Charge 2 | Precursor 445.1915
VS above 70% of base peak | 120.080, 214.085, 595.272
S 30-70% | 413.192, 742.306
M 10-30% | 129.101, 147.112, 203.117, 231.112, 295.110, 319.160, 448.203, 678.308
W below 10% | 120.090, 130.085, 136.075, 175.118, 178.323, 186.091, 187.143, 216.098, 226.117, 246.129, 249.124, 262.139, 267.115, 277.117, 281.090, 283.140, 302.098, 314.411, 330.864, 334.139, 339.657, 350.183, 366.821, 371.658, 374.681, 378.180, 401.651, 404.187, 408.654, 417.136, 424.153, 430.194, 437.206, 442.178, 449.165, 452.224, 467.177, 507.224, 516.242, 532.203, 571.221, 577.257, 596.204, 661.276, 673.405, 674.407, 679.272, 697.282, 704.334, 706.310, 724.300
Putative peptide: FM[Oxidation]FEGDK
Assignment confidence: 99%
Error: -0.3 ppm
Intensity explained: 75%
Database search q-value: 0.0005
Order taken from the database: none
Interpreted peaks: 120.080 (F immonium), 129.101 (y1-H2O), 130.085 (y1-NH3), 147.112 (y1), 231.112 (b2-CH4SO), 249.124 (internal FE-CO), 262.139 (y2), 267.115 (a2), 277.117 (internal FE), 295.110 (b2), 302.098 (internal EGD), 319.160 (y3), 334.139 (internal FEG), 339.657 (y6-CH4SO²⁺), 371.658 (y6²⁺), 378.180 (b3-CH4SO), 413.192 (parent-CH4SO²⁺), 424.153 (internal M[Oxidation]FE), 430.194 (y4-H2O), 442.178 (b3), 448.203 (y4), 449.165 (internal FEGD), 507.224 (b4-CH4SO), 571.221 (b4), 577.257 (y5-H2O), 595.272 (y5), 678.308 (y6-CH4SO), 679.272 (b6-CH4SO), 724.300 (y6-H2O), 742.306 (y6)

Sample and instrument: Species in the dataset: Yarrowia lipolytica and Rhodotorula toruloides. Recorded for this sample: strain: IFO0880; material: cells; method: label-free data-dependent acquisition, Orbitrap Fusion Lumos. The enzyme used for digestion was trypsin. Fragmentation mode: HCD.